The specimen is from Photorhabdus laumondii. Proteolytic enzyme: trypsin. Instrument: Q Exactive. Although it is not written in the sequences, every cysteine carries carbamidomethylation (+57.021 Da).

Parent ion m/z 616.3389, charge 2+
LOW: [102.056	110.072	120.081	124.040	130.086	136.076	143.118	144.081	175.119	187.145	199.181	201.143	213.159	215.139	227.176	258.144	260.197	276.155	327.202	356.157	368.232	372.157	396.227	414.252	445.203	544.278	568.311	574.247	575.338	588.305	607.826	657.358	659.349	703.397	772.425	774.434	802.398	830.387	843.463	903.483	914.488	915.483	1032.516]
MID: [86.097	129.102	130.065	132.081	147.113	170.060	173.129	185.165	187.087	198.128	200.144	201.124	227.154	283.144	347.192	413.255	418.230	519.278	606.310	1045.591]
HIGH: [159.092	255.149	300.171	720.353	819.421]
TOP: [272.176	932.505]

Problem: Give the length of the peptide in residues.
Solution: A total of 11 residues.

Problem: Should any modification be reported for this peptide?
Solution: No reportable modification.

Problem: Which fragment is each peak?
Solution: 147.113 [y1 +K], 276.155 [y2 +E], 347.192 [y3 +A], 418.230 [y4 +A], 519.278 [y5 +T], 606.310 [y6 +S], 720.353 [y7 +N], 819.421 [y8 +V], 932.505 [y9 +L], 1045.591 [y10 +L], 300.171 [b2 +WL], 413.255 [b3 +L], 129.102 [y1-H2O], 130.086 [y1-NH3], 258.144 [y2-H2O], 588.305 [y6-H2O], 802.398 [y8-NH3], 914.488 [y9-H2O], 915.483 [y9-NH3], 272.176 [a2], 607.826 [precursor-NH3^2], 185.165 [internal LV-CO], 199.181 [internal LL-CO], 213.159 [internal LV], 227.176 [internal LL], 327.202 [internal LVN], 86.097 [imm. L/I], 102.056 [imm. E], 159.092 [imm. W], 414.252 [b3 M+1]

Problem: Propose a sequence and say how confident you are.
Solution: WLLVNSTAAEK
Conf.: confident

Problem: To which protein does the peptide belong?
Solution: IS1634-like element ISPlu4 family transposase (GPY51_00370, A0A6L9JH42), residues 285 to 295 (not unique: other genes encoding it, 1).